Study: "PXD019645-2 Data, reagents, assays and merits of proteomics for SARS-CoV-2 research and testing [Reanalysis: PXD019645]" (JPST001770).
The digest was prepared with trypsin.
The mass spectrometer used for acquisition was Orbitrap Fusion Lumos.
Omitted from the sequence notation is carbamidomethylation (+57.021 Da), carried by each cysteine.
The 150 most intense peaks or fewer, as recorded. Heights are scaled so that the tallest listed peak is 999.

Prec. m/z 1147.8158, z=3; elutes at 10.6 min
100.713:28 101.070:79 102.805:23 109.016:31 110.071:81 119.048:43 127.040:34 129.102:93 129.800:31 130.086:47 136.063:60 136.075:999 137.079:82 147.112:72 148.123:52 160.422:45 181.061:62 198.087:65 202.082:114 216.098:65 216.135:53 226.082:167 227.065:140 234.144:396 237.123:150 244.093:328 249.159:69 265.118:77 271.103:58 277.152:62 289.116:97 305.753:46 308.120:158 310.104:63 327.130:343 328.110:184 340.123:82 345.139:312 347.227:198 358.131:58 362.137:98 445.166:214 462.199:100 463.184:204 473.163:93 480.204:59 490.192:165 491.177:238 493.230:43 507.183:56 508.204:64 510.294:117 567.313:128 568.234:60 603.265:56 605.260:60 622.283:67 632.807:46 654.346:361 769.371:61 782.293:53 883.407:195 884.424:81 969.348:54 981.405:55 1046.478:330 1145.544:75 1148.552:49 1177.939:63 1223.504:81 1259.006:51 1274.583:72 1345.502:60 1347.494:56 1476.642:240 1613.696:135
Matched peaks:
- y1 +K, 147.112
- y2 +S, 234.144
- y3 +L, 347.227
- y4 +Y, 510.294
- y5 +G, 567.313
- y6 +S, 654.346
- y7 +D, 769.371
- y8 +N, 883.407
- y9 +Y, 1046.478
- y10 +V, 1145.544
- y11 +E, 1274.583
- y13 +SD, 1476.642
- y14 +H, 1613.696
- y21++, 1223.504
- b2 +QD, 244.093
- b3 +T, 345.139
- b4 +Y, 508.204
- y1-H2O, 129.102
- y1-NH3, 130.086
- y2-H2O, 216.135
- b2-H2O, 226.082
- b2-NH3, 227.065
- b3-H2O, 327.130
- b3-NH3, 328.110
- b4-H2O, 490.192
- b4-NH3, 491.177
- a1, 101.070
- a2, 216.098
- a4, 480.204
- internal SN, 202.082
- internal TY-CO, 237.123
- internal YL-CO, 249.159
- internal TY, 265.118
- internal YL, 277.152
- internal HSD, 340.123
- internal DTYL, 493.230
- H immonium, 110.071
- Y immonium, 136.075
- Y immonium 13C, 137.079
Match: QDTYLSNSSMSNSYSYHSDEVYNDSGYLSK [confident]
Theoretical neutral mass: 3440.4263 Da
Error: -0.2 ppm
Explained intensity: 72%
Backbone bonds with an ion: 17 of 29
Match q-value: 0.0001
Measured neutral mass: 3440.426 Da
Residues the ladder does not order: Q1-D2, L5-S9, M10-Y16, S18-D19